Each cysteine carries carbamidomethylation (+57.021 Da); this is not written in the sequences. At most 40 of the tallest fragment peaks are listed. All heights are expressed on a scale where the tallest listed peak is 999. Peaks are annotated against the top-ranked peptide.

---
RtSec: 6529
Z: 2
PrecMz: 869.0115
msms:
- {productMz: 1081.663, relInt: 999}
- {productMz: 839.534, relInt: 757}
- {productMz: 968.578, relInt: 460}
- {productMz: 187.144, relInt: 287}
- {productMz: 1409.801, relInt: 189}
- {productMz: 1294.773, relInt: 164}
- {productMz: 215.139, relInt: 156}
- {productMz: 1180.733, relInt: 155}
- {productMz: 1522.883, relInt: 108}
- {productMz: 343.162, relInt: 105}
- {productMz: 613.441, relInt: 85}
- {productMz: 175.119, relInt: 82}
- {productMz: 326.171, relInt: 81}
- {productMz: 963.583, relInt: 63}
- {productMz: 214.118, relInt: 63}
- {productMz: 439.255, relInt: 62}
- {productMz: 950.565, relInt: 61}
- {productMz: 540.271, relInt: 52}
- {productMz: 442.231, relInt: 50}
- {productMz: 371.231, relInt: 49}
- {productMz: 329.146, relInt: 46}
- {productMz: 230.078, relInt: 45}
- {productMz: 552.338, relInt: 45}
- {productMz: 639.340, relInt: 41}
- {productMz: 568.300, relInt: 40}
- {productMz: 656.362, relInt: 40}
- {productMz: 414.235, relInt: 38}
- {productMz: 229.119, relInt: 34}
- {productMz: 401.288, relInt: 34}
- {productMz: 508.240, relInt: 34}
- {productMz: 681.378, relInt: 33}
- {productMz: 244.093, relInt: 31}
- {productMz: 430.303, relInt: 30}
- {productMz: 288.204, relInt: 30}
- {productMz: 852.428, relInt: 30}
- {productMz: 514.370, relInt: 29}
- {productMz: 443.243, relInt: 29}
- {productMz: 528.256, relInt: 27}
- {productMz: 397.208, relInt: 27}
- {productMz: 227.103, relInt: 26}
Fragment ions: 1081.66 = y9, 839.53 = y7, 968.58 = y8, 187.14 = a2, 1409.80 = y12, 1294.77 = y11, 215.14 = b2, 1180.73 = y10, 1522.88 = y13, 343.16 = internal LDN, 613.44 = y5, 175.12 = y1, 326.17 = internal PEV, 214.12 = internal NV, 439.26 = internal VIEP, 950.57 = y8-H2O, 540.27 = b5-NH3, 442.23 = internal LDNV, 329.15 = internal DNV, 230.08 = internal DN, 552.34 = internal PEVII, 639.34 = b6-NH3, 656.36 = b6, 229.12 = internal LD, 401.29 = y3, 288.20 = y2, 514.37 = y4, 227.10 = internal EP
ID: TILDNVIEPEVIIIR
P(correct): 99%
Alternative assignments: none close
Molecular formula: C79H137N19O24 | Precursor error: +0.0 ppm | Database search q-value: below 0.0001 | Protein: Uncharacterized protein (g.10543, A0A1B6H491) | Position in protein: 3-17 | Measured neutral mass: 1736.008 Da

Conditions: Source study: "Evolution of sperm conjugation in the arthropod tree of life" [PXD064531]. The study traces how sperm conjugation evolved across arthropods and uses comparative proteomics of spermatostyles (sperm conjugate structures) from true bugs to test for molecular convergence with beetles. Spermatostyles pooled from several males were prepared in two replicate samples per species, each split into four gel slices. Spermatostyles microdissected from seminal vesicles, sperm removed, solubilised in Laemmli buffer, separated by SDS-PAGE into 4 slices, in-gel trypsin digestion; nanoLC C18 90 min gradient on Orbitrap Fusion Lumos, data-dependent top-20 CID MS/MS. Digestion: trypsin. Instrument = Orbitrap Fusion Lumos.